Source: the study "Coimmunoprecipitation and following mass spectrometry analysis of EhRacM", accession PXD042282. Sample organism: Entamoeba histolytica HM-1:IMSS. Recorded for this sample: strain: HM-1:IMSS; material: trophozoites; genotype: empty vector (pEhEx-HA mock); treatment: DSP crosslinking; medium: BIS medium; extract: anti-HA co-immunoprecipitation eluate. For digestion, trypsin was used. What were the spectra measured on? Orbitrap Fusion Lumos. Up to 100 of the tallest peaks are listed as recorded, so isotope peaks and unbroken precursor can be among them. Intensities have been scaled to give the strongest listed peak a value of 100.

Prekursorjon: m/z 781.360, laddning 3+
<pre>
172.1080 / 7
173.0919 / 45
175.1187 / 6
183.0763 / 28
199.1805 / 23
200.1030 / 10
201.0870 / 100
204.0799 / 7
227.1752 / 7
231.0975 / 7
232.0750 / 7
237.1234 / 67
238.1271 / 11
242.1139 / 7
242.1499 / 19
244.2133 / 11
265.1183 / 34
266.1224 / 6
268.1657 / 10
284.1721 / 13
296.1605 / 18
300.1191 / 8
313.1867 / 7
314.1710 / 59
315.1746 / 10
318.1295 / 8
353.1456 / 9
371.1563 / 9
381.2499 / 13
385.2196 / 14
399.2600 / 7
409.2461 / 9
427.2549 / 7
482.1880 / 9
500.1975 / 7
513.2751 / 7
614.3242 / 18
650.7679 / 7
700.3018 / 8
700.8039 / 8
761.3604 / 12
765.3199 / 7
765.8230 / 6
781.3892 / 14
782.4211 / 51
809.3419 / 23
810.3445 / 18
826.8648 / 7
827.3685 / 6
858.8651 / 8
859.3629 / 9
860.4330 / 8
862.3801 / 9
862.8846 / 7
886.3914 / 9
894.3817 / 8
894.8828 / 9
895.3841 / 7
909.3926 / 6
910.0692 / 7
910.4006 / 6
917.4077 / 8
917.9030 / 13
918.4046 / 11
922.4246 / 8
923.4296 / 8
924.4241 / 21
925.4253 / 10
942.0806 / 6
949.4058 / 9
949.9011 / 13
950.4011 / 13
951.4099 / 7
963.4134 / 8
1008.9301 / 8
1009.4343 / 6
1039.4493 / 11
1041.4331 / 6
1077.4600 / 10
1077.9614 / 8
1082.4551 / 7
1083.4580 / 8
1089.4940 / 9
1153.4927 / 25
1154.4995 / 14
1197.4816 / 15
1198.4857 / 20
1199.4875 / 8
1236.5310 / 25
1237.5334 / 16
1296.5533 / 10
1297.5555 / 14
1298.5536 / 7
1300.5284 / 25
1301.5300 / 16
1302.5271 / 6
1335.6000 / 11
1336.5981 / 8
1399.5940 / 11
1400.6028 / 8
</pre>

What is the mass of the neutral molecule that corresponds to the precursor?
By the relation M = (m/z − 1.00728) × 3, M is 2341.058 Da.

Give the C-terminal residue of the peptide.
That is lysine (K).

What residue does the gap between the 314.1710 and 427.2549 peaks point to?
The interval measures 113.0839 and matches leucine or isoleucine (L/I), residue mass 113.0841.

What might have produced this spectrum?
EALIQASTEVM[Oxidation]NDYM[Oxidation]TQTHK
Assignment confidence: confident

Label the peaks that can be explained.
b2 201.0870 | b3 314.1710 | a2 173.0919 | b2-18 183.0763 | y10 1300.5284 | y10-64 1236.5310 | y9 1153.4927 | int LI-28 199.1805 | y7 924.4241 | int IQ 242.1499 | b3-18 296.1605 | y5 614.3242 | y10-64 M+1 1237.5334 | y10 M+1 1301.5300 | y3 385.2196 | y9 M+1 1154.4995 | y16-17^2 M+1 950.4011 | y2 284.1721 | y16-17^2 949.9011 | y6 761.3604 | y8 1039.4493 | y11-64 1335.6000 | y11 1399.5940 | b3 M+1 315.1746 | int QA 200.1030 | y7 M+1 925.4253 | y14^2 M+1 859.3629 | y15^2 M+1 894.8828 | y9-64 1089.4940 | b4-18 409.2461 | y15-64^2 862.3801 | y16-18^2 949.4058 | y11 M+1 1400.6028 | y11^2 700.3018 | y11^2 M+1 700.8039 | y15^2 894.3817 | y14^2 858.8651 | y11-64 M+1 1336.5981 | int STE-18 300.1191 | int STE 318.1295 | y4 513.2751 | int LI 227.1752 | b4 427.2549 | int QA-28 172.1080 | y15-64^2 M+1 862.8846 | int TE 231.0975 | y14-64^2 826.8648 | y10^2 650.7679 | y15^2 M+2 895.3841 | int IQA 313.1867 | a4 399.2600 | y10 M+2 1302.5271 | y14-64^2 M+1 827.3685
Another precursor seems to contribute: TYVDC[Carbamidomethyl]LGNDDNFK/2 at m/z 780.83, with b2 265.1183 | y7 809.3419 | y8 922.4246 | y9 1082.4551 | y10 1197.4816 | y11 1296.5533